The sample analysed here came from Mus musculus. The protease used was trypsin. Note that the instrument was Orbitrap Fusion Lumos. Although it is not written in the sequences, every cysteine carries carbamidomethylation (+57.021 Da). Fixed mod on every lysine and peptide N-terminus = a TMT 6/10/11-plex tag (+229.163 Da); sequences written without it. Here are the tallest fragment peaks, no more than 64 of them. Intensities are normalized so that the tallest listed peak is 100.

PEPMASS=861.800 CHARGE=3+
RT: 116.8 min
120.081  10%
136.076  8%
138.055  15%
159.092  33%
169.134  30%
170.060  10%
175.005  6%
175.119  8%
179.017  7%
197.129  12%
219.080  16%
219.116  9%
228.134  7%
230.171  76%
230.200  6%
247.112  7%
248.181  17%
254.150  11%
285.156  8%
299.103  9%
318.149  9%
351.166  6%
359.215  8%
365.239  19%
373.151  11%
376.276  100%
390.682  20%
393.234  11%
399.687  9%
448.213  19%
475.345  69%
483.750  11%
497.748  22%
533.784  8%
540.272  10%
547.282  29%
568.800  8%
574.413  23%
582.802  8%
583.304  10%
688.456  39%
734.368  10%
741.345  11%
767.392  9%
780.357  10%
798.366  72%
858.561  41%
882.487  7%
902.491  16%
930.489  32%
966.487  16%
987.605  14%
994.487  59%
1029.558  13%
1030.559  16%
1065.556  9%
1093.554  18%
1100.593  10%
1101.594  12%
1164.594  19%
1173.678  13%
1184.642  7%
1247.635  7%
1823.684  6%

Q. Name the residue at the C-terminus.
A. Lysine, written K.

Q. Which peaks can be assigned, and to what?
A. 136.076 imm Y, 159.092 imm W, 169.134 internal-PV-CO, 197.129 internal-PV, 219.080 internal-AM(ox), 219.116 internal-M(ox)V-CO, 228.134 internal-LN, 230.171 whole tag, 247.112 internal-M(ox)V, 254.150 internal-GPV, 285.156 internal-GLN, 318.149 internal-VAM(ox), 365.239 a1, 373.151 internal-WEG, 376.276 y1, 393.234 b1, 475.345 y2, 540.272 b2, 574.413 y3, 688.456 y4, 734.368 b5-CH4SO, 741.345 b4, 780.357 b5-H2O, 798.366 b5, 858.561 y6, 930.489 b7-CH4SO, 966.487 a7, 987.605 y7, 994.487 b7, 1029.558 b8-CH4SO, 1030.559 b8-CH4SO M+1, 1065.556 a8, 1093.554 b8, 1100.593 b9-CH4SO, 1101.594 b9-CH4SO M+1, 1164.594 b9, 1173.678 y8, 1247.635 b10-CH4SO

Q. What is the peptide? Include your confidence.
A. YM(ox)NSGPVVAM(ox)VWEGLNVVK [confident]

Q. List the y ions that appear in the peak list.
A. y1, y2, y3, y4, y6, y7 and y8.

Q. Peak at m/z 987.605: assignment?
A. The peak at m/z 987.605 is assigned to y7, which represents the last 7 residues (EGLNVVK), charge 1+.

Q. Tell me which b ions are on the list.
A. b1, b2, b4, b5, b7, b8 and b9.